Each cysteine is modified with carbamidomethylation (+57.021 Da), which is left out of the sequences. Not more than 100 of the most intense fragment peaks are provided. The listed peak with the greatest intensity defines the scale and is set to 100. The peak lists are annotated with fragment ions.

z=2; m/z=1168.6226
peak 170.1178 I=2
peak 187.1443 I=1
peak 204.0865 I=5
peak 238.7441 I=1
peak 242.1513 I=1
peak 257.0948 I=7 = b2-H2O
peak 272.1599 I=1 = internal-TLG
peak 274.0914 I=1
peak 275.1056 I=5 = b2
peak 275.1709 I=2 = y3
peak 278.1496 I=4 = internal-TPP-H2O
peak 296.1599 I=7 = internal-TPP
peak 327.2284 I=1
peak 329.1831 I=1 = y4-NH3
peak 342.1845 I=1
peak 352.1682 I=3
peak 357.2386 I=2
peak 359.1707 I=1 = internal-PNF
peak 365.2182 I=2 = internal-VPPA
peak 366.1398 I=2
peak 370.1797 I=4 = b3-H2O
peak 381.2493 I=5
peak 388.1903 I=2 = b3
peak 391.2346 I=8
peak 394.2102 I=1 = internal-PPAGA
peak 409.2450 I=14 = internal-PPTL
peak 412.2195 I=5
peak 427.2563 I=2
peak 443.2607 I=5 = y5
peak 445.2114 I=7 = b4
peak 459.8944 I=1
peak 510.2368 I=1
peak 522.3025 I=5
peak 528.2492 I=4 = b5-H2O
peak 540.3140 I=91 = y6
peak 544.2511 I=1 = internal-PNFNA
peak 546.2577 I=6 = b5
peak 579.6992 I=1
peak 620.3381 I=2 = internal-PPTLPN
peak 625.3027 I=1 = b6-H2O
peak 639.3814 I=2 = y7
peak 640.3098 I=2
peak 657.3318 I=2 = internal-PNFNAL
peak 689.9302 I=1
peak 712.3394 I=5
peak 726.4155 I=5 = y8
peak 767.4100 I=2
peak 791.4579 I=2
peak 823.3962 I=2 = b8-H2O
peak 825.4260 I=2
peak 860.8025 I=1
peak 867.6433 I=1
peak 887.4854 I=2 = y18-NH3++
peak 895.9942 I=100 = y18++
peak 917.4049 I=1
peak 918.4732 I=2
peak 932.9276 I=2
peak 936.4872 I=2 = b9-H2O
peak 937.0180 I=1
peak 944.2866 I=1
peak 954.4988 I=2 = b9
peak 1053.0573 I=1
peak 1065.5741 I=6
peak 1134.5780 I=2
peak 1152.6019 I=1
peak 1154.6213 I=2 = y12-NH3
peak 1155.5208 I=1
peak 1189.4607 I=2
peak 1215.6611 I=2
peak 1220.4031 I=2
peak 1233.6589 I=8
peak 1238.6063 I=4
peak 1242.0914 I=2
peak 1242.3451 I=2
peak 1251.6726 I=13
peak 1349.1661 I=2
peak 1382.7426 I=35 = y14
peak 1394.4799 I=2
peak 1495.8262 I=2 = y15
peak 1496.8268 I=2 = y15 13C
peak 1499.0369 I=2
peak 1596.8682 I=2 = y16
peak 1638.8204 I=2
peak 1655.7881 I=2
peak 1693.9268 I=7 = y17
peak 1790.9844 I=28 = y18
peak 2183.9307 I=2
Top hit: (+42.01)-MTLGTPPTLPNFNALSVPPAGAK (99%)
Modifications: acetylation on the N-terminus | Molecular formula: C106H170N26O31S | Precursor error: +2.6 ppm | Bonds covered: 13 of 22 | Protein match: SCY1-like protein 2 (SCYL2, Q6P3W7) | Residues: 806-828 | Taxon: Homo sapiens | Precursor neutral mass: 2335.231 Da

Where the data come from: In terms of species, the sample is from Homo sapiens. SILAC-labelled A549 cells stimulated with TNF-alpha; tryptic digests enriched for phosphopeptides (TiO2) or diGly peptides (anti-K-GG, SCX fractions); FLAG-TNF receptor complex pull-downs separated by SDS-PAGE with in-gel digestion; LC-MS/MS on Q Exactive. Experimental condition: strain: A549; material: cells; treatment: TNF-alpha; extract: FLAG-TNF receptor complex pull-down, in-gel digestion; method: SILAC labelling; fraction: 4. Protease for the digest: trypsin. Ion dissociation was performed by HCD.